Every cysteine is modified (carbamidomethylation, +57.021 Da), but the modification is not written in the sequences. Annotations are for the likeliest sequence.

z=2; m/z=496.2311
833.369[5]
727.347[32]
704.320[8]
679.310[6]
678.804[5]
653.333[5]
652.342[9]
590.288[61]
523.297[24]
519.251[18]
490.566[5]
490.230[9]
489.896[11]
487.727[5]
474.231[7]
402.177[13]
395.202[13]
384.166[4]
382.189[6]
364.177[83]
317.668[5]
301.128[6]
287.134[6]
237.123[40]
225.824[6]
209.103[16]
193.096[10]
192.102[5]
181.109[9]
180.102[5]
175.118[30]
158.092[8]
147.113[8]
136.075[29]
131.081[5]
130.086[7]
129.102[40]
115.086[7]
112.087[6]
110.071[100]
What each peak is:
y1 +R 175.12
y4 +NTE 519.25
y5 +A 590.29
y6 +H 727.35
y6++ 364.18
b3 +TYH 402.18
y1-NH3 158.09
y2-NH3 287.13
b3-H2O 384.17
a2 237.12
internal HA-CO 181.11
internal HA 209.10
internal YH 301.13
immonium H 110.07
immonium R-NH3 112.09
immonium Y 136.08
Rank 1: TYHANTER, 0.98
PTMs: none | Calculated mass: 990.4519 Da | Precursor error: -4.3 ppm | Intensity explained: 68%

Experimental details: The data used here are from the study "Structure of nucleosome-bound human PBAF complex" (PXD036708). Species: Homo sapiens. Sample conditions: strain: Expi293F; material: purified recombinant PBAF complex bound to acetylated nucleosome; treatment: DSS cross-linking with ADP-BeF3. enzyme=trypsin. Fragment spectra were generated by HCD and measured on Q Exactive.